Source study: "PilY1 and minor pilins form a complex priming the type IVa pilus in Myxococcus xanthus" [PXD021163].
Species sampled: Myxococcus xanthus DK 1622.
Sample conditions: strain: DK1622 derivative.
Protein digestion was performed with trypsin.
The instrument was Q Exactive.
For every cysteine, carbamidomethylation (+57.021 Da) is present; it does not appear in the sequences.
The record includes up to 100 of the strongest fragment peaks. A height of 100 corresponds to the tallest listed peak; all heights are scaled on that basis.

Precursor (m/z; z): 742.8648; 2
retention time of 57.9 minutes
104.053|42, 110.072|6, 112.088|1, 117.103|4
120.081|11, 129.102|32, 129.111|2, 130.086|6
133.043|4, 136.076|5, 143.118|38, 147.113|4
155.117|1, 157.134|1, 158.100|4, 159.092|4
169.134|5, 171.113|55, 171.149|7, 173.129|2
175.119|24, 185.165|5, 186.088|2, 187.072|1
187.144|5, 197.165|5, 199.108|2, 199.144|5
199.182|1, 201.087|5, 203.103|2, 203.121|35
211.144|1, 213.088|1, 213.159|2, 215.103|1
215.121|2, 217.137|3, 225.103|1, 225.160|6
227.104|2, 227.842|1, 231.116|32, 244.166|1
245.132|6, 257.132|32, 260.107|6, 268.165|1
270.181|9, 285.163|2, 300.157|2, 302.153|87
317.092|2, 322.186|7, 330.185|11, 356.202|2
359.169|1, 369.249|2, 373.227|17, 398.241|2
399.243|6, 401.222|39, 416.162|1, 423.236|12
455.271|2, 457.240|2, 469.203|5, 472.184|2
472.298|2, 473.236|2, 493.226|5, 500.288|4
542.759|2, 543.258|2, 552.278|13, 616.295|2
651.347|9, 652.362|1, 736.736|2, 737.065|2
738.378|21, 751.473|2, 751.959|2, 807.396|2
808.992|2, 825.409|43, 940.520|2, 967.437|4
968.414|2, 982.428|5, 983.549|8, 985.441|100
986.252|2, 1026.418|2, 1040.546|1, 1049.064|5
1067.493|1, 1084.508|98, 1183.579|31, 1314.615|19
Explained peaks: [(175.119, "y1 +R"), (322.186, "y2 +F"), (423.236, "y3 +T"), (552.278, "y4 +E"), (651.347, "y5 +V"), (738.378, "y6 +S"), (825.409, "y7 +S"), (985.441, "y8 +C"), (493.226, "y8^2"), (1084.508, "y9 +V"), (542.759, "y9^2"), (1183.579, "y10 +V"), (1314.615, "y11 +M"), (171.113, "b2 +AV"), (302.153, "b3 +M"), (401.222, "b4 +V"), (500.288, "b5 +V"), (807.396, "y7-H2O"), (967.437, "y8-H2O"), (968.414, "y8-NH3"), (1067.493, "y9-NH3"), (143.118, "a2"), (373.227, "a4"), (472.298, "a5"), (171.149, "internal VV-CO"), (199.144, "internal VV"), (203.121, "internal VM-CO"), (231.116, "internal VM"), (260.107, "internal VC"), (330.185, "internal VMV"), (104.053, "immonium M"), (112.088, "immonium R-NH3"), (120.081, "immonium F"), (133.043, "immonium C(cam)"), (543.258, "y9^2 M+1")]
Ranking:
1) AVMVVCSSVETFR, probability 99%
PTMs: only the fixed ones | Molecular formula: C63H105N17O20S2 | Mass error: -0.9 ppm | Share of listed intensity explained: 76% | Protein match: Myo-inositol-1-phosphate synthase (MXAN_0452, Q1DF51) | Organism: Myxococcus xanthus | Neutral mass: 1483.715 Da | Order not shown by the fragments: A1-V2